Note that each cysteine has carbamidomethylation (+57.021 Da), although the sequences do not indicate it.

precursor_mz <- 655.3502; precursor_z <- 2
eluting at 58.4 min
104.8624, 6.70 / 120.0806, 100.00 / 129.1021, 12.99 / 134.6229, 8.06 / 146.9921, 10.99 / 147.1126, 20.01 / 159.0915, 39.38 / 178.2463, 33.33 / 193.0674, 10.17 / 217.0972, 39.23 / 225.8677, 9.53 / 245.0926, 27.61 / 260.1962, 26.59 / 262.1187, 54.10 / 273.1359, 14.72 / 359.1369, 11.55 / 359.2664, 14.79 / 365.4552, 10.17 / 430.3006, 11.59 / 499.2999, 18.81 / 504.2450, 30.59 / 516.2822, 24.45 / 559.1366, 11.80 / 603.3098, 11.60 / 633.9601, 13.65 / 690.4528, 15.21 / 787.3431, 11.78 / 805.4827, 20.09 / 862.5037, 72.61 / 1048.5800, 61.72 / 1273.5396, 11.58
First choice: FNWGDFLAVIK
Assignment confidence: 0.99
Modifications: none
Elemental formula: C65H92N14O15
Monoisotopic mass: 1308.6867 Da
Mass error: -0.6 ppm
Explained intensity: 67%
Precursor neutral mass: 1308.686 Da
Peak assignments:
104.8624, 6.70 = ? / 120.0806, 100.00 = imm F / 129.1021, 12.99 = y1-18 / 134.6229, 8.06 = ? / 146.9921, 10.99 = ? / 147.1126, 20.01 = y1 / 159.0915, 39.38 = imm W / 178.2463, 33.33 = ? / 193.0674, 10.17 = ? / 217.0972, 39.23 = ? / 225.8677, 9.53 = ? / 245.0926, 27.61 = b2-17 / 260.1962, 26.59 = y2 / 262.1187, 54.10 = b2 / 273.1359, 14.72 = ? / 359.1369, 11.55 = internal-WGD / 359.2664, 14.79 = y3 / 365.4552, 10.17 = ? / 430.3006, 11.59 = y4 / 499.2999, 18.81 = ? / 504.2450, 30.59 = ? / 516.2822, 24.45 = y9-17^2 / 559.1366, 11.80 = ? / 603.3098, 11.60 = ? / 633.9601, 13.65 = ? / 690.4528, 15.21 = y6 / 787.3431, 11.78 = ? / 805.4827, 20.09 = y7 / 862.5037, 72.61 = y8 / 1048.5800, 61.72 = y9 / 1273.5396, 11.58 = ?

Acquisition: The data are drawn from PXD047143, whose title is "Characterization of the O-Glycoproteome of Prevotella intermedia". Source organism: Prevotella intermedia ATCC 25611 = DSM 20706. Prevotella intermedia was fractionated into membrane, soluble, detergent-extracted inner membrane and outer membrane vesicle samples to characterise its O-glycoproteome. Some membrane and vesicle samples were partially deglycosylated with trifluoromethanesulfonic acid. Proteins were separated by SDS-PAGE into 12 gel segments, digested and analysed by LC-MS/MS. The sample: strain: ATCC 25611. The sample was digested using trypsin. The instrument was Orbitrap Fusion Lumos.